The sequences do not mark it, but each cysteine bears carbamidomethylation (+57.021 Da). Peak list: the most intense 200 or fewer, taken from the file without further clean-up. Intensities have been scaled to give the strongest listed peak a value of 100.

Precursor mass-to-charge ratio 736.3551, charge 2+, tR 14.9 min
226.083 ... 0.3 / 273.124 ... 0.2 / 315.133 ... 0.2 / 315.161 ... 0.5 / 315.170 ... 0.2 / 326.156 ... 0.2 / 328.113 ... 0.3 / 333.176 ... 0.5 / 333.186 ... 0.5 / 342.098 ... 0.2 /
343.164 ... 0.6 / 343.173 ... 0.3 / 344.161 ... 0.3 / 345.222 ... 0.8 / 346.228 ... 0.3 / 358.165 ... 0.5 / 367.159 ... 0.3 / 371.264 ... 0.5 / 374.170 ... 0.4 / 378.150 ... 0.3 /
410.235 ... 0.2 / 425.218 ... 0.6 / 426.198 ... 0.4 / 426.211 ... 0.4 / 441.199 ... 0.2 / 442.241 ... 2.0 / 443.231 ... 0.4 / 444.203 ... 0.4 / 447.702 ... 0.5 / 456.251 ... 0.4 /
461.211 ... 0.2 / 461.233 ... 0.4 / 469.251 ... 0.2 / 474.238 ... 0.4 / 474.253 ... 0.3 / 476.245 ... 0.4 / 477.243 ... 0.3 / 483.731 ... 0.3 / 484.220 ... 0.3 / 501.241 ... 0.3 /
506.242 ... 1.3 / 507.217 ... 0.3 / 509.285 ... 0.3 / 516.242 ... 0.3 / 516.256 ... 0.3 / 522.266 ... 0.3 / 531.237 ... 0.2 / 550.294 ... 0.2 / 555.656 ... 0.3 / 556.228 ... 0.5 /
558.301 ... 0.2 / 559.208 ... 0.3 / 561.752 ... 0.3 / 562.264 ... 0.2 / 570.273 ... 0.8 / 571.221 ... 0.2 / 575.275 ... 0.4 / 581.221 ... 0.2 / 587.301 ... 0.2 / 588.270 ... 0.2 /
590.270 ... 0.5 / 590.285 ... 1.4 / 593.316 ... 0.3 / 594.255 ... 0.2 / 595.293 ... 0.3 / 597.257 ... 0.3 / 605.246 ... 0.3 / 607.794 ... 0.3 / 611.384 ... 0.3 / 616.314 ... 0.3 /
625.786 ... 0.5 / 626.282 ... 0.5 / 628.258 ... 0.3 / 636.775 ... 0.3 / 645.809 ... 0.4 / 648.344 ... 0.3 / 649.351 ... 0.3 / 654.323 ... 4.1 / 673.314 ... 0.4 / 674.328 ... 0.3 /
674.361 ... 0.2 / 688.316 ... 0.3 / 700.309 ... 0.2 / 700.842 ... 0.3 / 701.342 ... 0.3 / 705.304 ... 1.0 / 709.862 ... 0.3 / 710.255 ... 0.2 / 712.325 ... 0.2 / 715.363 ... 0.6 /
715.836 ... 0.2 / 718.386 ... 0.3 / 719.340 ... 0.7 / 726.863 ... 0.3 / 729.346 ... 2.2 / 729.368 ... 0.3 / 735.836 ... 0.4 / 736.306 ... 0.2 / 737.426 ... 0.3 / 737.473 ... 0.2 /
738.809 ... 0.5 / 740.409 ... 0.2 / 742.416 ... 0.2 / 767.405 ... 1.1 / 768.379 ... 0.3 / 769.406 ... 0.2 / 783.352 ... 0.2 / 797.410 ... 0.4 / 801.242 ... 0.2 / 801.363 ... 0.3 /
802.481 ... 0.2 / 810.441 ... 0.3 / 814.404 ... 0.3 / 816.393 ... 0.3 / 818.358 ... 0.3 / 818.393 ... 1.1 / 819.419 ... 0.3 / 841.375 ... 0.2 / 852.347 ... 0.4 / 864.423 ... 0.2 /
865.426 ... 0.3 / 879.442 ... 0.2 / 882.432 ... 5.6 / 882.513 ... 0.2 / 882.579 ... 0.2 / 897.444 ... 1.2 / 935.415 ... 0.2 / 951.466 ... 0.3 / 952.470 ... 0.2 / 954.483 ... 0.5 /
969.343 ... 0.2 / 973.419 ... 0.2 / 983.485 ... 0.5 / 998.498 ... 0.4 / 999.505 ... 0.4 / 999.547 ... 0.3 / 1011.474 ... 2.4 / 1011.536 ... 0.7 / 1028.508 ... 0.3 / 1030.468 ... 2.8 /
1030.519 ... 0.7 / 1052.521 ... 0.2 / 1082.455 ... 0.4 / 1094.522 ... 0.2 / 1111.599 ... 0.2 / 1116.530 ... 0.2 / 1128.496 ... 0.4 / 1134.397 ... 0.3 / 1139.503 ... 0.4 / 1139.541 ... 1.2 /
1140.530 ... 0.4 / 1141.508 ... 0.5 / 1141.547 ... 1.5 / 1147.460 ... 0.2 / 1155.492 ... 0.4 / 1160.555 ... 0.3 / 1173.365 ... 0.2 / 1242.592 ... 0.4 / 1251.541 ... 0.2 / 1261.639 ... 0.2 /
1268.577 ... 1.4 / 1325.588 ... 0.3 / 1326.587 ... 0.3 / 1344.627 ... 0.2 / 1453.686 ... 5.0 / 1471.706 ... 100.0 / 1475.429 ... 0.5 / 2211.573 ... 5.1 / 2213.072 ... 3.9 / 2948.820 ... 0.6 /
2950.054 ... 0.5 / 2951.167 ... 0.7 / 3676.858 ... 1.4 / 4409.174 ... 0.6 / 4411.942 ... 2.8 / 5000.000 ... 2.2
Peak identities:
333.18  y3+
461.23  y4+
705.30  y6+
818.39  y7+
1030.47  y9+
700.84  y12++
442.24  b4+
654.32  b6+
767.41  b7+
882.43  b8+
1011.47  b9+
506.24  b9++
1139.54  b10+
570.27  b10++
1268.58  b11+
1325.59  b12+
315.17  y3-H2O+
801.36  y7-NH3+
425.22  b4-NH3+
522.27  b5-NH3+
864.42  b8-H2O+
561.75  b10-NH3++
1251.54  b11-NH3+
625.79  b11-H2O++
983.49  a9+
1471.71  precursor+
626.28  b11-H2O++ iso1
701.34  y12++ iso1
1326.59  b12+ iso1
First choice: AVRDPDLDEQEGK (99%)
Chemical formula: C60H98N18O25
Monoisotopic mass: 1470.6951 Da
Precursor mass error: +0.4 ppm
Share of listed intensity explained: 65%
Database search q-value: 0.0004
Observed mass: 1470.696 Da
Residues whose order the peaks leave open: V2-D4, P5-D6

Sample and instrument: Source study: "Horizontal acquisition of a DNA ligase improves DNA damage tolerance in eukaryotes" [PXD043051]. Material from Adineta vaga was analysed. The digesting enzyme was trypsin. What were the spectra measured on? timsTOF Pro.